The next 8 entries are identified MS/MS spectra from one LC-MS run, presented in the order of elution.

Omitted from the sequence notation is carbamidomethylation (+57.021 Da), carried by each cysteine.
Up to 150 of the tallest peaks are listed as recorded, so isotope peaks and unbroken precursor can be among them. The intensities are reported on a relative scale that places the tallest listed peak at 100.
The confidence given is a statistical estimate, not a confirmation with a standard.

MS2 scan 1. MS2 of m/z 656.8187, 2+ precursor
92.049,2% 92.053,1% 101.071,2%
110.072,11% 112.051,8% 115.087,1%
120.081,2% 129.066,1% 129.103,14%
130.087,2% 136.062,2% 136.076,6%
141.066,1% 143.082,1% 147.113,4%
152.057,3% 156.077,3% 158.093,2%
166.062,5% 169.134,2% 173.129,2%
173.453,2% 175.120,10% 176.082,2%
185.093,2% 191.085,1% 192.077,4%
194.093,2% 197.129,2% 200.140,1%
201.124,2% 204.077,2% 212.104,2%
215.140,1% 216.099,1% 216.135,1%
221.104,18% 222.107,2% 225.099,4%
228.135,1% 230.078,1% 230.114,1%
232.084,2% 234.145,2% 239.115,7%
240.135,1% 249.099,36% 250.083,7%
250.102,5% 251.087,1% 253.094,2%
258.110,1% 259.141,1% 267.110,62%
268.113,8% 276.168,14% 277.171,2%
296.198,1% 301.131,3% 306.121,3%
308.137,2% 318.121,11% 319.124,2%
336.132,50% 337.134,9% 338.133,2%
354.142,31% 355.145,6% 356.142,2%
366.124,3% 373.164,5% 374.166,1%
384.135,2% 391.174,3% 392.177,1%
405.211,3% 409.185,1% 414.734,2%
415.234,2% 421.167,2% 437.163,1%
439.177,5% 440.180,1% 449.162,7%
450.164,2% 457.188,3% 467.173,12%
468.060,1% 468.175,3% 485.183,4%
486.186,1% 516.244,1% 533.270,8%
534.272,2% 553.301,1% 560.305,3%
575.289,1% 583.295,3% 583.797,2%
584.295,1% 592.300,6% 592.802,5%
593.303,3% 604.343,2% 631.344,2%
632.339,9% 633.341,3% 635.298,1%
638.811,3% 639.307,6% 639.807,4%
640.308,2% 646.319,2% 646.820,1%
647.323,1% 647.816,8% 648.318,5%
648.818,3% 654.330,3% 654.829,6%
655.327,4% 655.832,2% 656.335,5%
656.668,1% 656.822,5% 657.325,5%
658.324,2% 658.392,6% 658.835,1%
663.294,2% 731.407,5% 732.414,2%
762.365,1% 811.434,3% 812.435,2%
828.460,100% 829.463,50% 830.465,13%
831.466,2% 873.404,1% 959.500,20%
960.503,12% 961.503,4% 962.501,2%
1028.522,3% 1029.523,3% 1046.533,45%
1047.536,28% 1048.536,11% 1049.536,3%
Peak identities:
175.120,y_1
276.168,y_2
405.211,y_3
533.270,y_4
632.339,y_5
731.407,y_6
828.460,y_7
414.734,y_7++
959.500,y_8
1046.533,y_9
592.300,y_10++
267.110,b_2
354.142,b_3
485.183,b_4
158.093,y_1-NH3
259.141,y_2-NH3
516.244,y_4-NH3
811.434,y_7-NH3
1028.522,y_9-H2O
583.295,y_10-H2O++
249.099,b_2-H2O
336.132,b_3-H2O
467.173,b_4-H2O
663.294,b_6-H2O
762.365,b_7-H2O
239.115,a_2
457.188,a_4
647.816,parent-H2O++
656.822,parent++
169.134,int(PV-CO)
197.129,int(PV)
200.140,int(VQ-CO)
225.099,int(HS)
228.135,int(VQ)
230.114,int(QE-CO)
258.110,int(QE)
296.198,int(PVV)
356.142,int(HSM)
553.301,int(PVVQE)
101.071,imm Q
110.072,imm H
250.102,b_2-H2O isotope
268.113,b_2 isotope
277.171,y_2 isotope
337.134,b_3-H2O isotope
355.145,b_3 isotope
415.234,y_7++ isotope
468.175,b_4-H2O isotope
486.186,b_4 isotope
534.272,y_4 isotope
583.797,y_10-H2O++ isotope
584.295,y_10-H2O++ 2nd isotope
592.802,y_10++ isotope
593.303,y_10++ 2nd isotope
633.341,y_5 isotope
648.318,parent-H2O++ isotope
648.818,parent-H2O++ 2nd isotope
657.325,parent++ isotope
732.414,y_6 isotope
812.435,y_7-NH3 isotope
829.463,y_7 isotope
830.465,y_7 2nd isotope
831.466,y_7 3rd isotope
960.503,y_8 isotope
961.503,y_8 2nd isotope
962.501,y_8 3rd isotope
1029.523,y_9-H2O isotope
1047.536,y_9 isotope
1048.536,y_9 2nd isotope
1049.536,y_9 3rd isotope
Top candidate: EHSMPVVQETR
Confidence: very strong
Explained intensity: 74%

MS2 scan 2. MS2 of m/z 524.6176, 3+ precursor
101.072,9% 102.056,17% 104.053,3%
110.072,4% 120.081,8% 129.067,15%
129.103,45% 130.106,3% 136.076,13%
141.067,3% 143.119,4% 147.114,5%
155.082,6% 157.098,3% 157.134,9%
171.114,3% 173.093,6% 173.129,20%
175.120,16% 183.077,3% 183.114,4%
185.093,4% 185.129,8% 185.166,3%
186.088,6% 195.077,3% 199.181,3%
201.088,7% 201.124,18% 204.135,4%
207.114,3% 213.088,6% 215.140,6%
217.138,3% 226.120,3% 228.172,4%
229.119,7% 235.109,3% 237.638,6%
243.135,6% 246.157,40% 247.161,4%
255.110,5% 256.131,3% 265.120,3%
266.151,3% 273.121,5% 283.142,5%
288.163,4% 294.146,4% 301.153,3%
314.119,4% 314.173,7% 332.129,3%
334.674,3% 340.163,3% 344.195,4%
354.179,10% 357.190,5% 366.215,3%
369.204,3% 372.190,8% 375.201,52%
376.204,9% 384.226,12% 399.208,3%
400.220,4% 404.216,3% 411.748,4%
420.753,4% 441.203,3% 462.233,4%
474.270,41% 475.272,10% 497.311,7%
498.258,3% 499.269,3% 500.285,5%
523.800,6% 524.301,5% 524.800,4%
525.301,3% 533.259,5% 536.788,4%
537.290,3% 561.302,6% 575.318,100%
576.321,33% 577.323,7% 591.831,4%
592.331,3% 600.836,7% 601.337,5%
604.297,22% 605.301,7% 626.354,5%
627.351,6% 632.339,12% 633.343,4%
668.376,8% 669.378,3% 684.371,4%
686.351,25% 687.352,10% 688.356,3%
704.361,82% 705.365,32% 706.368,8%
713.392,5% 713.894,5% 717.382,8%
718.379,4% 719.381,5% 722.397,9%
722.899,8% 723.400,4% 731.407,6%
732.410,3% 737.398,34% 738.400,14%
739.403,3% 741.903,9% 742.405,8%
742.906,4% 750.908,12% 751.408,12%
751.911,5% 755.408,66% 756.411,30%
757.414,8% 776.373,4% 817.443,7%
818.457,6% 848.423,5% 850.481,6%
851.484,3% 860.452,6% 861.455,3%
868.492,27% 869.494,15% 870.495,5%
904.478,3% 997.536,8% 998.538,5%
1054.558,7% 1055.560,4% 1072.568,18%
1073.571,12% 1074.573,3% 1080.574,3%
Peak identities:
175.120,y_1
246.157,y_2
375.201,y_3
474.270,y_4
237.638,y_4++
575.318,y_5
288.163,y_5++
704.361,y_6
817.443,y_7
904.478,y_8
1072.568,y_10
536.788,y_10++
600.836,y_11++
722.397,y_14++
750.908,y_15++
129.067,b_2
186.088,b_3
273.121,b_4
372.190,b_5
500.285,b_6
668.376,b_8
755.408,b_9
868.492,b_10
997.536,b_11
499.269,b_11++
357.190,y_3-H2O
686.351,y_6-H2O
400.220,y_7-H2O++
1054.558,y_10-H2O
591.831,y_11-H2O++
713.392,y_14-H2O++
741.903,y_15-H2O++
255.110,b_4-H2O
354.179,b_5-H2O
737.398,b_9-H2O
369.204,b_9-H2O++
850.481,b_10-H2O
1080.574,b_12-H2O
101.072,a_2
344.195,a_5
173.093,int(EA-CO)
173.129,int(SI-CO)
183.077,int(EA-H2O)
183.114,int(SI-H2O)
201.088,int(EA)
201.124,int(SI)
215.140,int(IE-CO)
228.172,int(VK)
229.119,int(VE)
243.135,int(IE)
256.131,int(PAS)
301.153,int(GGSV)
384.226,int(KPAS)
498.258,int(PASIE)
102.056,imm E
247.161,y_2 isotope
376.204,y_3 isotope
475.272,y_4 isotope
537.290,y_10++ isotope
576.321,y_5 isotope
577.323,y_5 2nd isotope
592.331,y_11-H2O++ isotope
601.337,y_11++ isotope
669.378,b_8 isotope
687.352,y_6-H2O isotope
688.356,y_6-H2O 2nd isotope
705.365,y_6 isotope
706.368,y_6 2nd isotope
713.894,y_14-H2O++ isotope
722.899,y_14++ isotope
723.400,y_14++ 2nd isotope
738.400,b_9-H2O isotope
739.403,b_9-H2O 2nd isotope
742.405,y_15-H2O++ isotope
742.906,y_15-H2O++ 2nd isotope
751.408,y_15++ isotope
751.911,y_15++ 2nd isotope
756.411,b_9 isotope
757.414,b_9 2nd isotope
851.484,b_10-H2O isotope
869.494,b_10 isotope
870.495,b_10 2nd isotope
998.538,b_11 isotope
1055.560,y_10-H2O isotope
1073.571,y_10 isotope
1074.573,y_10 2nd isotope
Top candidate: AGGSVKPASIETVEAR
Confidence: very strong
Explained intensity: 75%

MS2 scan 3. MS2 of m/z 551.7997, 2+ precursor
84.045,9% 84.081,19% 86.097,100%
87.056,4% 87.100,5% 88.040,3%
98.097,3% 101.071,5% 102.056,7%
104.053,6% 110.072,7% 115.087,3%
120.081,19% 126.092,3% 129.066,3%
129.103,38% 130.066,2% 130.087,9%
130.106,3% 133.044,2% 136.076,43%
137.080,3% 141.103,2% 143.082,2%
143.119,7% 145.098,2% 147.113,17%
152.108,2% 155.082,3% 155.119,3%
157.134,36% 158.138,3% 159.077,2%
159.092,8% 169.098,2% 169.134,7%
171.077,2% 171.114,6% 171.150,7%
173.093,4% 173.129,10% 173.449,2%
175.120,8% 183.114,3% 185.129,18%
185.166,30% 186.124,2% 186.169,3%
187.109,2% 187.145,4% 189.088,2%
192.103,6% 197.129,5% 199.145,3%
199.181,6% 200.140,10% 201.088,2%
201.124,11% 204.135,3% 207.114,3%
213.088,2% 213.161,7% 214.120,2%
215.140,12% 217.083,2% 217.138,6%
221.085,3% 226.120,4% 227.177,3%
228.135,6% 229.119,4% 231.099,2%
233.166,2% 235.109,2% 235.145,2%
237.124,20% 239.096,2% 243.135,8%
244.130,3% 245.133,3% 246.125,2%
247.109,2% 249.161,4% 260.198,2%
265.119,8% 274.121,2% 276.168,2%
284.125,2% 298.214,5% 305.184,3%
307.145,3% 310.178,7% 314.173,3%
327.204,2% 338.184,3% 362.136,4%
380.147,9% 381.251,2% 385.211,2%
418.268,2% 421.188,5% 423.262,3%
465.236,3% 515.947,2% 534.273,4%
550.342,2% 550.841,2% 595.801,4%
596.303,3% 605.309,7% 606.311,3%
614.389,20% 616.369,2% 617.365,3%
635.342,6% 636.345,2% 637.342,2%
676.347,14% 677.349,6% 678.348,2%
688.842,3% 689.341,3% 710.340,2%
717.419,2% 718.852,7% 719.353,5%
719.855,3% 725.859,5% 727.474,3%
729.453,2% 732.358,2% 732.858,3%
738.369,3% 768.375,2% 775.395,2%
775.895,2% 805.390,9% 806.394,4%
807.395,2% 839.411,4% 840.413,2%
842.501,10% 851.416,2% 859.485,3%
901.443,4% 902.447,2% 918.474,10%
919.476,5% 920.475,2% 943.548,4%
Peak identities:
147.113,y_1
307.145,y_2
421.188,y_3
534.273,y_4
605.309,y_5
676.347,y_6
805.390,y_7
918.474,y_8
185.129,b_2
298.214,b_3
129.103,y_1-H2O
130.087,y_1-NH3
901.443,y_8-NH3
157.134,a_2
314.173,int(LEA)
385.211,int(LEAA)
84.045,imm E-H2O
84.081,imm K-NH3
86.097,imm L/I
87.056,imm N
102.056,imm E
133.044,imm C(cam)
87.100,imm L/I isotope
130.106,y_1-H2O isotope
158.138,a_2 isotope
606.311,y_5 isotope
677.349,y_6 isotope
678.348,y_6 2nd isotope
806.394,y_7 isotope
807.395,y_7 2nd isotope
902.447,y_8-NH3 isotope
919.476,y_8 isotope
920.475,y_8 2nd isotope
Top candidate: AILEAALNCK
Confidence: very strong
Explained intensity: 40%

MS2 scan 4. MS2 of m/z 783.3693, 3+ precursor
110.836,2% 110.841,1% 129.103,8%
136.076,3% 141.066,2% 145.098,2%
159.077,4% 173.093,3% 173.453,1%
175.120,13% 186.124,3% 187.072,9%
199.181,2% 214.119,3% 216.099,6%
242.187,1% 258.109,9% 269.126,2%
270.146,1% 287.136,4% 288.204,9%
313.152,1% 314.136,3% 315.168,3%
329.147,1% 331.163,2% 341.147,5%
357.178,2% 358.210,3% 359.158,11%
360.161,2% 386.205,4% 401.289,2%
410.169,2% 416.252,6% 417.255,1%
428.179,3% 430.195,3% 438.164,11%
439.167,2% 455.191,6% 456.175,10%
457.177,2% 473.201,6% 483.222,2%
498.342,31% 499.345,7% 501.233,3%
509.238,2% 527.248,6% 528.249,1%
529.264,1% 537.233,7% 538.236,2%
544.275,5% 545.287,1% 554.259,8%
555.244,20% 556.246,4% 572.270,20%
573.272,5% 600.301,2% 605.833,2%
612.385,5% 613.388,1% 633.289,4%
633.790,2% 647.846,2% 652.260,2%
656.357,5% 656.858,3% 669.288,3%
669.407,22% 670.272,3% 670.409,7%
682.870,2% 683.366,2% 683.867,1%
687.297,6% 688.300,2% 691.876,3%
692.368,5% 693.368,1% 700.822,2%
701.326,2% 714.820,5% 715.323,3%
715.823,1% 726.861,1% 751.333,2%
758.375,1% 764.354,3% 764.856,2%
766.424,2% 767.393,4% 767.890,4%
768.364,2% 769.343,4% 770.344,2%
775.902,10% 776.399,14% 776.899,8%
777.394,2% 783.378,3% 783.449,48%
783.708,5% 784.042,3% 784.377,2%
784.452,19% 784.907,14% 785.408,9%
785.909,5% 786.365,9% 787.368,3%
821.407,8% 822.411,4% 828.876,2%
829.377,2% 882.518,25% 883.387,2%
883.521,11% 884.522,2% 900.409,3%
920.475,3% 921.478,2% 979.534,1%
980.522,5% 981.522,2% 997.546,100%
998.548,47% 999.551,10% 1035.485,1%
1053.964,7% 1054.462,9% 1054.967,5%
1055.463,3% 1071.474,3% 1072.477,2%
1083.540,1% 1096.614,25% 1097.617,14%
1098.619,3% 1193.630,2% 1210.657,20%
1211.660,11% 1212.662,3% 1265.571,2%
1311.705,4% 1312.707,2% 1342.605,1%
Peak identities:
416.252,y_4
692.368,y_6
821.407,y_7
920.475,y_8
1083.540,y_9
1053.964,y_17++
242.187,b_2
1265.571,b_10
633.289,b_10++
714.820,b_11++
764.354,b_12++
828.876,b_13++
129.103,y_1-H2O
783.378,parent+++
136.076,imm Y
417.255,y_4 isotope
633.790,b_10++ isotope
693.368,y_6 isotope
715.323,b_11++ isotope
715.823,b_11++ 2nd isotope
764.856,b_12++ isotope
783.708,parent+++ isotope
784.042,parent+++ 2nd isotope
784.377,parent+++ 3rd isotope
822.411,y_7 isotope
829.377,b_13++ isotope
921.478,y_8 isotope
1054.462,y_17++ isotope
1054.967,y_17++ 2nd isotope
1055.463,y_17++ 3rd isotope
Top candidate: IKYDRTEDEDYVEFEPATK
Confidence: strong
Explained intensity: 12%

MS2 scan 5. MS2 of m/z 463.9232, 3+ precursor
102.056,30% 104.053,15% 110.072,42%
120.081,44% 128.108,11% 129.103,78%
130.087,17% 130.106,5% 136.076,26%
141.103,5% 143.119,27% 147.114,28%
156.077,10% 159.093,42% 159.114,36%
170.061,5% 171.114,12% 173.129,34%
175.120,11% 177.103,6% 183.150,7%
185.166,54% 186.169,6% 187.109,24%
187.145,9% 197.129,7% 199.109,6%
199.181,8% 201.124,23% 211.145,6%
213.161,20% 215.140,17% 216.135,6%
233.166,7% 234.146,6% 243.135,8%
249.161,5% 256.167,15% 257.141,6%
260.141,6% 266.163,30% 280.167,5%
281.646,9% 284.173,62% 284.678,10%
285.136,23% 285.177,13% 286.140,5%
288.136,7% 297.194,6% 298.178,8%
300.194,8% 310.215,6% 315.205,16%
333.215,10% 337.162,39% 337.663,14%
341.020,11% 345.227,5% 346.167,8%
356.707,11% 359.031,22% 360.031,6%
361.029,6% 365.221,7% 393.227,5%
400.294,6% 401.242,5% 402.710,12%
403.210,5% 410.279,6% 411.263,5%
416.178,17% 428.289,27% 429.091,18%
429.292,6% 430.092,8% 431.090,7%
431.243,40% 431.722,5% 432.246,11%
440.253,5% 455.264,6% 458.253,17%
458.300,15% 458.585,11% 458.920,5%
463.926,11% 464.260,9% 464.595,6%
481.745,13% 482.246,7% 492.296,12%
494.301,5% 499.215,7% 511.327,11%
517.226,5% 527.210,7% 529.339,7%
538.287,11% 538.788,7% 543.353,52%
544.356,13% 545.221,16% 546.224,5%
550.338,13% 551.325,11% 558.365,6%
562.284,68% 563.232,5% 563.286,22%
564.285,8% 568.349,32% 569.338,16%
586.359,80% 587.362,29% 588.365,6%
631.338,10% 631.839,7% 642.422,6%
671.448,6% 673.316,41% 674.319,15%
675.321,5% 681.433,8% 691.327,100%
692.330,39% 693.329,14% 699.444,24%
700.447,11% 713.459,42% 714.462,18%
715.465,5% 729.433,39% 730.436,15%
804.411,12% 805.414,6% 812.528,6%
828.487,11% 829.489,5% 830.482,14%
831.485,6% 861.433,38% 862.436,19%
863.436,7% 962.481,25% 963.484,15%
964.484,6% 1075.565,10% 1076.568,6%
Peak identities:
147.114,y_1
284.173,y_2
431.243,y_3
562.284,y_4
281.646,y_4++
691.327,y_5
346.167,y_5++
804.411,y_6
402.710,y_6++
861.433,y_7
962.481,y_8
481.745,y_8++
1075.565,y_9
538.287,y_9++
631.338,y_11++
216.135,b_2
315.205,b_3
428.289,b_4
529.339,b_5
586.359,b_6
699.444,b_7
828.487,b_8
129.103,y_1-H2O
130.087,y_1-NH3
266.163,y_2-H2O
673.316,y_5-H2O
337.162,y_5-H2O++
199.109,b_2-NH3
297.194,b_3-H2O
298.178,b_3-NH3
410.279,b_4-H2O
411.263,b_4-NH3
511.327,b_5-H2O
256.167,b_5-H2O++
568.349,b_6-H2O
569.338,b_6-NH3
681.433,b_7-H2O
400.294,a_4
558.365,a_6
671.448,a_7
458.253,parent-NH3+++
463.926,parent+++
143.119,int(GL-CO)
159.114,int(SV-CO)
171.114,int(GL)
185.166,int(VL-CO)
187.109,int(SV)
187.145,int(LT-CO)
197.129,int(LT-H2O)
213.161,int(VL)
215.140,int(LT)
243.135,int(LE)
257.141,int(FH-CO)
285.136,int(FH)
300.194,int(SVL)
401.242,int(SVLT)
416.178,int(MFH)
545.221,int(EMFH)
102.056,imm E
104.053,imm M
110.072,imm H
120.081,imm F
130.106,y_1-H2O isotope
186.169,int(VL-CO) isotope
285.177,y_2 isotope
286.140,int(FH) isotope
337.663,y_5-H2O++ isotope
403.210,y_6++ isotope
429.292,b_4 isotope
432.246,y_3 isotope
458.585,parent-NH3+++ isotope
458.920,parent-NH3+++ 2nd isotope
464.260,parent+++ isotope
464.595,parent+++ 2nd isotope
482.246,y_8++ isotope
538.788,y_9++ isotope
546.224,int(EMFH) isotope
563.286,y_4 isotope
564.285,y_4 2nd isotope
587.362,b_6 isotope
588.365,b_6 2nd isotope
631.839,y_11++ isotope
674.319,y_5-H2O isotope
675.321,y_5-H2O 2nd isotope
692.330,y_5 isotope
693.329,y_5 2nd isotope
700.447,b_7 isotope
805.414,y_6 isotope
829.489,b_8 isotope
862.436,y_7 isotope
863.436,y_7 2nd isotope
963.484,y_8 isotope
964.484,y_8 2nd isotope
1076.568,y_9 isotope
Top candidate: KSVLTGLEMFHK
Confidence: very strong
Explained intensity: 72%

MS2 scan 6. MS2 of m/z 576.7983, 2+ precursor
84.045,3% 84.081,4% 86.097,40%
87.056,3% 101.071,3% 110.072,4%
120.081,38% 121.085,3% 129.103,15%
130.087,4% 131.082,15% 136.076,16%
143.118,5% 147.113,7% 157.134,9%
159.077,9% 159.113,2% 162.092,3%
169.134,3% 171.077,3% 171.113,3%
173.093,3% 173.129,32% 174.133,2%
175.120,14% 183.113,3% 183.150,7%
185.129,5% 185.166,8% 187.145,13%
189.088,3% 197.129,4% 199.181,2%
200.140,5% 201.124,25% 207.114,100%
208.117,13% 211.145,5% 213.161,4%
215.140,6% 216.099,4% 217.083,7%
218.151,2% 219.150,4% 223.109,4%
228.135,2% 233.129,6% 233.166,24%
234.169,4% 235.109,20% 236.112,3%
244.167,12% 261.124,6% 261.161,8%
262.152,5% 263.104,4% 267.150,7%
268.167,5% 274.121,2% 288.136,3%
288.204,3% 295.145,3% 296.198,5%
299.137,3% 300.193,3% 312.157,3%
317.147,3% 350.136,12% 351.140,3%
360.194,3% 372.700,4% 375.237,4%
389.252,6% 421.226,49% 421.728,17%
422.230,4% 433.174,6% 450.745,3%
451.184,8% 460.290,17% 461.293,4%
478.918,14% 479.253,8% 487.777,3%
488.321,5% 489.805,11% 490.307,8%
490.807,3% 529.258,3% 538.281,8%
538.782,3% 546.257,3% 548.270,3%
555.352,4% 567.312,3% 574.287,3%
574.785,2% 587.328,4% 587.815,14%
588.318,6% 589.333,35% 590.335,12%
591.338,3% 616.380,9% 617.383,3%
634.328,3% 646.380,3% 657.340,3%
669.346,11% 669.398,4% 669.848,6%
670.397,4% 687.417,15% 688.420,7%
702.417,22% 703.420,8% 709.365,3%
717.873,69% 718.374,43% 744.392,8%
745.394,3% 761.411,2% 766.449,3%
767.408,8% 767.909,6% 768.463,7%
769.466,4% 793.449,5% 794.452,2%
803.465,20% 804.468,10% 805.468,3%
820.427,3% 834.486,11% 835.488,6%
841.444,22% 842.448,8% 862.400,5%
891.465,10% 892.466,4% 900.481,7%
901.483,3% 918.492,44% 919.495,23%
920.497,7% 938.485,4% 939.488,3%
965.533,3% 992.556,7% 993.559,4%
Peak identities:
175.120,y_1
288.204,y_2
389.252,y_3
460.290,y_4
589.333,y_5
702.417,y_6
803.465,y_7
918.492,y_8
235.109,b_2
350.136,b_3
451.184,b_4
900.481,y_8-H2O
450.745,y_8-H2O++
433.174,b_4-H2O
546.257,b_5-H2O
207.114,a_2
84.045,imm E-H2O
86.097,imm L/I
120.081,imm F
121.085,imm F isotope
208.117,a_2 isotope
236.112,b_2 isotope
351.140,b_3 isotope
461.293,y_4 isotope
590.335,y_5 isotope
591.338,y_5 2nd isotope
703.420,y_6 isotope
804.468,y_7 isotope
805.468,y_7 2nd isotope
901.483,y_8-H2O isotope
919.495,y_8 isotope
920.497,y_8 2nd isotope
Top candidate: SFDTLEATIR
Confidence: very strong
Explained intensity: 36%
Probably co-isolated: SAGTFAQLISR [z=2] - b_2 159.077, b_3 216.099, y_2 262.152, b_4 317.147, y_3 375.237, y_4 488.321, y_5 616.380, y_6 687.417, y_7 834.486, y_9 992.556

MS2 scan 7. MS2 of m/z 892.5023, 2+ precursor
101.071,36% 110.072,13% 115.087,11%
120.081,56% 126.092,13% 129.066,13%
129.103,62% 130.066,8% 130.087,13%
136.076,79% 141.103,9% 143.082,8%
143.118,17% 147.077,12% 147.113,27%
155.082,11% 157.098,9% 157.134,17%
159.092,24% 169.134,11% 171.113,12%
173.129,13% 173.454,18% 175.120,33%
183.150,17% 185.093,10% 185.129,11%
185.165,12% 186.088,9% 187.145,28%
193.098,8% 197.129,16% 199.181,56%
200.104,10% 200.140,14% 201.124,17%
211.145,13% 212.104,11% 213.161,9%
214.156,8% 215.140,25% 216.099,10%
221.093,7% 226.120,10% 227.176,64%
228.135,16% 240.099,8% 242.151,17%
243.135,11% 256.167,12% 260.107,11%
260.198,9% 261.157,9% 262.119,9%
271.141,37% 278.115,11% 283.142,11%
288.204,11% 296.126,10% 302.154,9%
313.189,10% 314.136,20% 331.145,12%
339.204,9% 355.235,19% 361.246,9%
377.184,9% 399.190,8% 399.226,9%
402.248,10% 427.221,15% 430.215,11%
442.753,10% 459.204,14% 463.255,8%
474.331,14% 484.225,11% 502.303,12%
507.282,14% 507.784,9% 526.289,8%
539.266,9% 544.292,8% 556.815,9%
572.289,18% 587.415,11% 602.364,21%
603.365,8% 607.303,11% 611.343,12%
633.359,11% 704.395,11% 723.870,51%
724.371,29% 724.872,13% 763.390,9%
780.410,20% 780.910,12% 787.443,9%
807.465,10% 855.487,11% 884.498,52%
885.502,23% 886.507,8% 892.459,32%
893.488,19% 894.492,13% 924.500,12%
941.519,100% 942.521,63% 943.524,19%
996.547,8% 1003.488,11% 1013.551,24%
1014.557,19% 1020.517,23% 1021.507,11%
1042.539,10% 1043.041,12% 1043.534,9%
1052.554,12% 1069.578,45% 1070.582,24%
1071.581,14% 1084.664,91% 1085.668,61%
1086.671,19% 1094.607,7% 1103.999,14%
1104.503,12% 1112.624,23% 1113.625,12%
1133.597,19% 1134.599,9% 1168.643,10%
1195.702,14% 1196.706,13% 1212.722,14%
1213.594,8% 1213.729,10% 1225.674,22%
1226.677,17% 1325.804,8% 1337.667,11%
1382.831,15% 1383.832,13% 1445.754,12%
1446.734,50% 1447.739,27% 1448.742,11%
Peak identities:
147.113,y_1
260.198,y_2
361.246,y_3
474.331,y_4
587.415,y_5
1084.664,y_10
1212.722,y_11
1325.804,y_12
1382.831,y_13
143.082,b_2
271.141,b_3
459.204,b_5
572.289,b_6
129.103,y_1-H2O
130.087,y_1-NH3
1195.702,y_11-NH3
115.087,a_2
544.292,a_6
101.071,imm Q
1085.668,y_10 isotope
1086.671,y_10 2nd isotope
1196.706,y_11-NH3 isotope
1213.729,y_11 isotope
1383.832,y_13 isotope
Top candidate: AAQMGLQPSDVVILTIK
Confidence: strong
Explained intensity: 20%

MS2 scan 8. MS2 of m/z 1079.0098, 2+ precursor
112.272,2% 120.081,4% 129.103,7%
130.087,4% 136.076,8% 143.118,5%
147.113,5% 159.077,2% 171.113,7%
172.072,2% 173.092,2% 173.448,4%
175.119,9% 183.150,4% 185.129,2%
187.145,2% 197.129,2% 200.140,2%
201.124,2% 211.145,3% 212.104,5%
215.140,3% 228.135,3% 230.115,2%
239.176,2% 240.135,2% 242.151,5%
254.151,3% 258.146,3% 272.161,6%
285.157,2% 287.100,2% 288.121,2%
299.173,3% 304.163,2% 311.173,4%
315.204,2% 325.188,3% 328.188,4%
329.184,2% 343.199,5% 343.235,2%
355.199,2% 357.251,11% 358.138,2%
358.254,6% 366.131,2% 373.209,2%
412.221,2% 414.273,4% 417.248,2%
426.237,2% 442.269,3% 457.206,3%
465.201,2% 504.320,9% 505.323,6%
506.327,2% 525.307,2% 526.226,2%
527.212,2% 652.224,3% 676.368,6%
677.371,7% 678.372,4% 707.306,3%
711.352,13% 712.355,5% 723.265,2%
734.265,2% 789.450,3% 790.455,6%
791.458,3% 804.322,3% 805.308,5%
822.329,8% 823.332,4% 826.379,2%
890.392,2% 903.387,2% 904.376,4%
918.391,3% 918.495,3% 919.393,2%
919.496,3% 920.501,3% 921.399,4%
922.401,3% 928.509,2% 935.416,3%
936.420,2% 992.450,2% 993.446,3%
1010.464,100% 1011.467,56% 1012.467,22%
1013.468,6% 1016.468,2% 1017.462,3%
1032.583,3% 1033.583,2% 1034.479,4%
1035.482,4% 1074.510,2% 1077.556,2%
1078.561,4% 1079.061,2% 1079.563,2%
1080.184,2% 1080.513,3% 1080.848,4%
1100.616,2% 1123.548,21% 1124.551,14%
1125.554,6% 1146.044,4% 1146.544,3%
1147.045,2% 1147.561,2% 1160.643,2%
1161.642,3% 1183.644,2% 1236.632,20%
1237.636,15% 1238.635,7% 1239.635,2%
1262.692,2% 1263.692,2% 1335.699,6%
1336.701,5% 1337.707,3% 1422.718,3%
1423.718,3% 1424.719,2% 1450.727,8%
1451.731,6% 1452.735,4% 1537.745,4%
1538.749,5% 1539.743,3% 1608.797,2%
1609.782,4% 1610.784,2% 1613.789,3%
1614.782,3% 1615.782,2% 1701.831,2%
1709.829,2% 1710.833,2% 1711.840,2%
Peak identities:
175.119,y_1
304.163,y_2
417.248,y_3
711.352,y_5
826.379,y_6
1010.464,y_8
1123.548,y_9
1236.632,y_10
1335.699,y_11
1450.727,y_12
1613.789,y_13
171.113,b_2
285.157,b_3
457.206,b_5
707.306,b_7
822.329,b_8
921.399,b_9
1034.479,b_10
992.450,y_8-H2O
993.446,y_8-NH3
526.226,b_6-H2O
527.212,b_6-NH3
804.322,b_8-H2O
805.308,b_8-NH3
903.387,b_9-H2O
904.376,b_9-NH3
1016.468,b_10-H2O
1017.462,b_10-NH3
143.118,a_2
172.072,int(NG)
183.150,int(IP-CO)
211.145,int(IP)
287.100,int(NGD)
328.188,int(DVL)
358.138,int(ANGD)
366.131,int(DSY)
465.201,int(SYDV)
136.076,imm Y
712.355,y_5 isotope
823.332,b_8 isotope
922.401,b_9 isotope
1011.467,y_8 isotope
1012.467,y_8 2nd isotope
1013.468,y_8 3rd isotope
1035.482,b_10 isotope
1124.551,y_9 isotope
1125.554,y_9 2nd isotope
1237.636,y_10 isotope
1238.635,y_10 2nd isotope
1239.635,y_10 3rd isotope
1336.701,y_11 isotope
1337.707,y_11 2nd isotope
1451.731,y_12 isotope
1452.735,y_12 2nd isotope
1614.782,y_13 isotope
1615.782,y_13 2nd isotope
Top candidate: VANGDSYDVLIPSDYMIER
Confidence: very strong
Explained intensity: 60%

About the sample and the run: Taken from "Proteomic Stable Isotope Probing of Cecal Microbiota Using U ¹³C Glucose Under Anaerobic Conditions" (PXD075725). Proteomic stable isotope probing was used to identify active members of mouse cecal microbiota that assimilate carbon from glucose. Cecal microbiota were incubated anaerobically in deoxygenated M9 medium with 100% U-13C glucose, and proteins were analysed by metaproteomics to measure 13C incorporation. Experimental condition: organism: mouse cecal microbiota; treatment: 100% U-13C glucose labelling; medium: deoxygenated M9 medium with 0.3 g/L sodium thioglycolate; setting: anaerobic incubation. Proteins were digested with trypsin. Note that the data were acquired on Orbitrap Fusion Lumos with HCD fragmentation.